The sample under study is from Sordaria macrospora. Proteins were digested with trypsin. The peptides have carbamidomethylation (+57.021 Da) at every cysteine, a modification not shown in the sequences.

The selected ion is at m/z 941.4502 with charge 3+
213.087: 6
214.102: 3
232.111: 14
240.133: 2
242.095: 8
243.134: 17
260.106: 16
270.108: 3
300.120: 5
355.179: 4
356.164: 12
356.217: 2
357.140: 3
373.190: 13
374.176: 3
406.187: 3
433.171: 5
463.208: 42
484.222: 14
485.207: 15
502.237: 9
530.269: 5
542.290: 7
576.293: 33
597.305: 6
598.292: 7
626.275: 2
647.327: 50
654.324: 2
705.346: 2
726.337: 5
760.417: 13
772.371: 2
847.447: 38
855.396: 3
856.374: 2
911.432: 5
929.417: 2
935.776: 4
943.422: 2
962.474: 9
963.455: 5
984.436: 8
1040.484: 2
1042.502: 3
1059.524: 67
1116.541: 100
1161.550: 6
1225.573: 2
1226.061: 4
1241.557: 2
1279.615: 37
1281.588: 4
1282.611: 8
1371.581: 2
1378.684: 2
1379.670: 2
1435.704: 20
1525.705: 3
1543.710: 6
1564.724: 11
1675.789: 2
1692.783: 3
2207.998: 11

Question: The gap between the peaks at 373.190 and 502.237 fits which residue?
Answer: That is a gap of 129.047, so it matches glutamate (E) (residue mass 129.043).

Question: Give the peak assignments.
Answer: 406.187 [y3], 463.208 [y4], 232.111 [y4^2], 576.293 [y5], 647.327 [y6], 760.417 [y7], 847.447 [y8], 962.474 [y9], 1059.524 [y10], 530.269 [y10^2], 1116.541 [y11], 1279.615 [y12], 1378.684 [y13], 1435.704 [y14], 1564.724 [y15], 1692.783 [y16], 2207.998 [y20], 1225.573 [y22^2], 260.106 [b2], 373.190 [b3], 502.237 [b4], 1543.710 [b13], 772.371 [b13^2], 1042.502 [y10-17], 1675.789 [y16-17], 242.095 [b2-18], 355.179 [b3-18], 356.164 [b3-17], 484.222 [b4-18], 485.207 [b4-17], 597.305 [b5-18], 598.292 [b5-17], 726.337 [b6-18], 855.396 [b7-18], 856.374 [b7-17], 984.436 [b8-18], 1241.557 [b10-17], 1525.705 [b13-18], 935.776 [prec-17^3], 213.087 [int(PD)], 243.134 [int(LE)], 270.108 [int(GPD)], 300.120 [int(PDS)], 356.217 [int(LEI)], 357.140 [int(GPDS)], 374.176 [int(MLE)], 433.171 [int(YGPD)]

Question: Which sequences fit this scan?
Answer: QMLEIEEEKQEGVYGPDSLAIGCAR
Match probability: 99%

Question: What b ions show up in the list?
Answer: b2, b3, b4 and b13.

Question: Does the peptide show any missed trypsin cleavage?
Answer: Cleavage was missed after K9, for a total of 1.

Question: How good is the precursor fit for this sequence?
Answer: That is an error of +0.9 ppm, since the calculated m/z is 941.4494.

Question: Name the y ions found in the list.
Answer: y3, y4, y5, y6, y7, y8, y9, y10, y11, y12, y13, y14, y15, y16, y20 and y22.